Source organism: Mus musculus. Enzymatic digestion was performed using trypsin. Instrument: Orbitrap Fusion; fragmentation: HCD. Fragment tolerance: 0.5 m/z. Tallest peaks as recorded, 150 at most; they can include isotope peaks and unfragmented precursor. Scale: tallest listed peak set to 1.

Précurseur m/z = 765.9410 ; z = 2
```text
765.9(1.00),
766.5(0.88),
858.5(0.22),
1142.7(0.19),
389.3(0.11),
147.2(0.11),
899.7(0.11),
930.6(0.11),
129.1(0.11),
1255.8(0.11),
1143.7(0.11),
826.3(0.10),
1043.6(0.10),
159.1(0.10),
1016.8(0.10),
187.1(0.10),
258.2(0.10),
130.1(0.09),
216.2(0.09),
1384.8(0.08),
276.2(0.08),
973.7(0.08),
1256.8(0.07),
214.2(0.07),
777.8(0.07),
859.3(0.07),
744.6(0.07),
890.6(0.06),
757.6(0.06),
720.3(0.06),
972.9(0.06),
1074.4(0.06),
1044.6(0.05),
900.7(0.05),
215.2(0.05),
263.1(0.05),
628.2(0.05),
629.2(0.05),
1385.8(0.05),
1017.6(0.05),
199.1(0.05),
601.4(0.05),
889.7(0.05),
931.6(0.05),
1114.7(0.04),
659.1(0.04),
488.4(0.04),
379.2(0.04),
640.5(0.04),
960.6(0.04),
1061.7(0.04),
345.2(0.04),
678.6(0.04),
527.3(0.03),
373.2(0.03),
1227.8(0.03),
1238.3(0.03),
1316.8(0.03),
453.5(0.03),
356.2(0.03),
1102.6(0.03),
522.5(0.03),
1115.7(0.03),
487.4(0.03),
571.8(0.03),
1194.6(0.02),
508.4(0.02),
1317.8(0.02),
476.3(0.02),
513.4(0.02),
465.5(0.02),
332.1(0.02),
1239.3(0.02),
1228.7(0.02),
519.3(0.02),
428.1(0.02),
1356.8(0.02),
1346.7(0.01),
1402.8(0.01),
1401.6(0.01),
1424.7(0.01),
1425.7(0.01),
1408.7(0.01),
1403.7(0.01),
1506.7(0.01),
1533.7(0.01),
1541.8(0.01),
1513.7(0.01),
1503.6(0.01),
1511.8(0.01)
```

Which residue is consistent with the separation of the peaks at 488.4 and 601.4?
The gap is 113.0, which matches leucine or isoleucine (L/I), residue mass 113.1.

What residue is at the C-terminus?
K, that is, lysine.

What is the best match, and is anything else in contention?
TLTTLREDLVLEK [99%]

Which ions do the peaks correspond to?
* 129.1 = y1-H2O
* 147.2 = y1
* 187.1 = a2
* 215.2 = b2
* 276.2 = y2
* 389.3 = y3
* 488.4 = y4
* 522.5 = b9^2
* 601.4 = y5
* 659.1 = y11^2
* 930.6 = b8
* 931.6 = b8 iso1
* 1043.6 = b9
* 1044.6 = b9 iso1
* 1114.7 = y9
* 1115.7 = y9 iso1
* 1142.7 = b10
* 1143.7 = b10 iso1
* 1227.8 = a11
* 1255.8 = b11
* 1256.8 = b11 iso1
* 1316.8 = y11
* 1317.8 = y11 iso1
* 1356.8 = a12
* 1384.8 = b12
* 1385.8 = b12 iso1